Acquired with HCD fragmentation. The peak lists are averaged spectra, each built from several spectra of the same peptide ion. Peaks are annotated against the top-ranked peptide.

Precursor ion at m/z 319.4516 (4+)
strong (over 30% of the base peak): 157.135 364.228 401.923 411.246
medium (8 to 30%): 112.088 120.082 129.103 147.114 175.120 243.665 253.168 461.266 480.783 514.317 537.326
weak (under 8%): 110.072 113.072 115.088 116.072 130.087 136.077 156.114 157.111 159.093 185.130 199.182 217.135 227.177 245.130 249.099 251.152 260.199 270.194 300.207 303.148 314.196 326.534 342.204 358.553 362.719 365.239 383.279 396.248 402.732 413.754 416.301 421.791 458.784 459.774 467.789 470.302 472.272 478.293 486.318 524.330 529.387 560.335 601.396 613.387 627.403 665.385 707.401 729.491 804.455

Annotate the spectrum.
imm(R-NH3) 112.088; imm(F) 120.082; y1-H2O 157.111; a2 157.135; y1 175.120; b2 185.130; int(LL-CO) 199.182; int(PF-CO) 217.135; int(LL) 227.177; int(PF) 245.130; int(LR) 270.194; y2-NH3 314.196; y7(3+) 326.534; y5(2+) 362.719; y8(3+) 364.228; int(LLR) 383.279; y9(3+) 401.923; y6-NH3(2+) 402.732; y6(2+) 411.246; y3-NH3 461.266; y3 478.293; y7-NH3(2+) 480.783; int(LRPF) 514.317; y8-NH3(2+) 537.326; y4-NH3 560.335; y5-NH3 707.401; y6-NH3 804.455

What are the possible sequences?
{"ALLRPFVFRR": 0.99}